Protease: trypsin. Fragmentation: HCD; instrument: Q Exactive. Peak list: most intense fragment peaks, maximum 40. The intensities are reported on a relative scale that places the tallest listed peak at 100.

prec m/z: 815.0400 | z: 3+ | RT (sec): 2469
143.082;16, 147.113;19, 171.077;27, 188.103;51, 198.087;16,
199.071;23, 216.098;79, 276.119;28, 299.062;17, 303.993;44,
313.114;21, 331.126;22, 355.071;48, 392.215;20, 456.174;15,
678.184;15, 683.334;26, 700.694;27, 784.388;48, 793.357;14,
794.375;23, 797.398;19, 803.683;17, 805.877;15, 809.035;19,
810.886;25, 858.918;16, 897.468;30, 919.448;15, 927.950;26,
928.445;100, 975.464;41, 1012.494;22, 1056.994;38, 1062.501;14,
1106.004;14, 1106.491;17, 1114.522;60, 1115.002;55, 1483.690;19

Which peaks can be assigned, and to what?
y1 +K = 147.113, y4 +TGS = 392.215, y6 +YQ = 683.334, y7 +T = 784.388, y8 +L = 897.468, y9 +D = 1012.494, y13 = 1483.690, y14++ +H = 810.886, y17++ +SEL = 975.464, y18++ +Y = 1056.994, y19++ +D = 1114.522, b2 +NT = 216.098, b3 +D = 331.126, y15-NH3++ = 858.918, y19-NH3++ = 1106.004, b2-H2O = 198.087, b2-NH3 = 199.071, b3-H2O = 313.114, a2 = 188.103, parent-H2O+++ = 809.035

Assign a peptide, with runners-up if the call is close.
{"NTDYSELHQQNTDLTYQTGSK": 0.99}